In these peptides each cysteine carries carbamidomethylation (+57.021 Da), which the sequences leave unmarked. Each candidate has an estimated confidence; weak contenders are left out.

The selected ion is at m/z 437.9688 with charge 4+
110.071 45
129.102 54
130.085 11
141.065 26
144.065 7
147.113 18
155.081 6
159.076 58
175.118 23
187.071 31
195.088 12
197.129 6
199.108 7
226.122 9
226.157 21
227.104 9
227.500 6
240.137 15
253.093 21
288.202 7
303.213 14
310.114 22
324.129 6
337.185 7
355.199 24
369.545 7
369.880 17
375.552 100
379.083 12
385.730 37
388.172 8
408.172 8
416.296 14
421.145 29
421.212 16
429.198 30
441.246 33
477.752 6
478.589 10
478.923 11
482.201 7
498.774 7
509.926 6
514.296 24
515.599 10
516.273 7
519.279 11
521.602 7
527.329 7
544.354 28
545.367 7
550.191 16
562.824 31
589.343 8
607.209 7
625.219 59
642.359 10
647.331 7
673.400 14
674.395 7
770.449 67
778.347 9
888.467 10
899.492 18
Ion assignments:
y9+++	375.552
y6	770.449
b6	625.219
a2	159.076
y1-H2O	129.102
immonium H	110.071
y6++	385.730
y7-H2O++	441.246
b2	187.071
y9++	562.824
y4	544.354
y8++	514.296
int(PKE)	355.199
int(GHD)	310.114
int(HD)	253.093
y7	899.492
y1	147.113
y5	673.400
y2	303.213
y3	416.296
int(GH)	195.088
y12+++ 13C	478.923
y1-NH3	130.085
y12+++	478.589
int(EP)	227.104
int(EP-CO)	199.108
y4-NH3	527.329
b6-H2O	607.209
int(PKE-H2O)	337.185
y13+++	521.602
int(EGH)	324.129
Assignment: GEEGHDPKEPEQLRK, 0.99
Modified residues: none
Elemental formula: C73H117N23O27
Monoisotopic mass: 1747.8489 Da
Precursor mass error: -1.6 ppm
Matched intensity: 68%
Neutral mass: 1747.846 Da
Order not fixed by the main ion series: G1-E2, G4-D6

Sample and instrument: The sample was taken from Bos taurus. Sample details: strain: Holstein; material: rumen epithelium. The proteins were cleaved with trypsin. Recorded with HCD fragmentation (instrument: Q Exactive HF).